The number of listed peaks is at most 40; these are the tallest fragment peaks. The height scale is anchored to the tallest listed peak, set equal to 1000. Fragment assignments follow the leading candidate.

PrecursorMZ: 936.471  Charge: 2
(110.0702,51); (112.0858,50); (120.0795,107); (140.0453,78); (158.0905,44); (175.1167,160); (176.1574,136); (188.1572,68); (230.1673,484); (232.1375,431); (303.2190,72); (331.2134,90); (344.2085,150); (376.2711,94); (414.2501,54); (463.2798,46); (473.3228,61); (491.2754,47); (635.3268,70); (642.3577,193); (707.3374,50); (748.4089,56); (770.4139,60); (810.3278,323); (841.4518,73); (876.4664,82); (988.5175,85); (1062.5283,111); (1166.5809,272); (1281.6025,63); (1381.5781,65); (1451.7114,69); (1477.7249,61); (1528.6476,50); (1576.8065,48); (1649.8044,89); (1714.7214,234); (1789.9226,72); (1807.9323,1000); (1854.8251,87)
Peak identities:
ion	m/z
Imm-R-17	112.0858
Imm-F	120.0795
y1-17	158.0905
y1	175.1167
whole tag	230.1673
y2	232.1375
a1	303.2190
b1	331.2134
b2-64	414.2501
b4-64	642.3577
y7	707.3374
b6-64	770.4139
b7-64	841.4518
b8-64	988.5175
y12	1166.5809
y13	1281.6025
y15-64	1477.7249
b14-64	1576.8065
Call: (tmt)-TM(ox)IDGAAFIGVGFDGR (prob. 90%)
Molecular formula: C80[13C]4H131N20[15N]O25S; Calculated monoisotopic mass: 1870.9450 Da; Matched intensity: 44%; Backbone bonds with an ion: 6 of 15; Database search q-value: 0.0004; Organism: Nematostella vectensis; Observed mass: 1870.927 Da; Order not shown by the fragments: M2-I3, G5-I9, G10-D14

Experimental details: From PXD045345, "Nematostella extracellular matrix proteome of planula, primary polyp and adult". Species of origin: Nematostella vectensis. Sample details: material: decellularized mesoglea (extracellular matrix). Enzymatic digestion was performed using trypsin. What were the spectra measured on? Q Exactive.